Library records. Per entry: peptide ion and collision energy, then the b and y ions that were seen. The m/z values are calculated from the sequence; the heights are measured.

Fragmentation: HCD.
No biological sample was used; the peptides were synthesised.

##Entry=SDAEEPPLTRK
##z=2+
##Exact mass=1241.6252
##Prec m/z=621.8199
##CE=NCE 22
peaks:
147.113:2 "y1"
203.066:4 "b2"
274.103:10 "b3"
303.214:1 "y2"
356.229:11 "y6^2"
403.146:18 "b4"
404.262:2 "y3"
420.751:4 "y7^2"
485.272:6 "y8^2"
520.790:60 "y9^2"
532.189:37 "b5"
548.767:1 "b10^2"
578.304:2 "y10^2"
614.398:6 "y5"
629.241:2 "b6"
711.451:100 "y6"
839.378:2 "b8"
840.494:16 "y7"
940.426:1 "b9"
969.536:4 "y8"
1040.573:2 "y9"
1096.527:2 "b10"
$$$$

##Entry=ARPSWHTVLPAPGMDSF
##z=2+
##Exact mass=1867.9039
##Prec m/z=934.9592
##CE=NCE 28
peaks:
166.086:3 "y1"
228.146:5 "b2"
253.118:3 "y2"
468.246:5 "b8^2"
499.186:1 "y4"
524.788:11 "b9^2"
573.314:4 "b10^2"
598.310:2 "b5"
608.833:9 "b11^2"
653.260:100 "y6"
657.359:2 "b12^2"
685.870:6 "b13^2"
724.297:7 "y7"
735.369:7 "b6"
751.390:1 "b14^2"
808.904:7 "b15^2"
821.350:30 "y8"
836.416:3 "b7"
852.420:3 "b16^2"
935.485:79 "b8"
1048.569:61 "b9"
1145.621:3 "b10"
1216.659:54 "b11"
1271.609:1 "y12"
1370.733:2 "b13"
1501.773:2 "b14"
1616.800:1 "b15"
$$$$

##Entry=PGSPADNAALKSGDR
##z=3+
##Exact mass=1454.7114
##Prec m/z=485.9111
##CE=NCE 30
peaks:
155.081:29 "b2"
175.119:14 "y1"
242.114:29 "b3"
338.193:4 "y6^2"
347.167:4 "y3"
373.711:7 "y7^2"
434.199:28 "y4"
466.251:10 "y9^2"
523.765:10 "y10^2"
525.230:6 "b6"
559.283:21 "y11^2"
562.294:24 "y5"
607.810:100 "y12^2"
639.273:7 "b7"
641.307:3 "b14^2"
651.326:33 "y13^2"
675.378:17 "y6"
679.837:55 "y14^2"
710.310:4 "b8"
746.416:16 "y7"
781.348:4 "b9"
931.496:5 "y9"
1046.522:5 "y10"
1117.560:3 "y11"
$$$$

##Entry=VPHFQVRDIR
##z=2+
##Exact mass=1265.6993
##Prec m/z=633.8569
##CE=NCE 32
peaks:
175.119:33 "y1"
197.128:4 "b2"
288.203:100 "y2"
334.187:2 "b3"
535.796:6 "y8^2"
584.323:26 "y9^2"
933.526:2 "y7"
979.511:59 "b8"
1070.585:2 "y8"
1092.595:4 "b9"
$$$$

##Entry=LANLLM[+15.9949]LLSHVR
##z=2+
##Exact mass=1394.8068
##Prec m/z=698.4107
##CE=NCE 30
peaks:
175.119:40 "y1"
185.128:18 "b2"
274.187:13 "y2"
299.171:100 "b3"
411.246:26 "y3"
412.255:30 "b4"
492.787:13 "y8^2"
498.278:67 "y4"
525.340:14 "b5"
549.329:18 "y9^2"
606.350:49 "y10^2"
611.355:50 "b11^2"
611.362:50 "y5"
641.869:22 "y11^2"
672.375:6 "b6"
724.446:52 "y6"
785.459:5 "b7"
871.482:83 "y7"
984.566:84 "y8"
985.575:12 "b9"
1097.650:13 "y9"
1211.693:7 "y10"
$$$$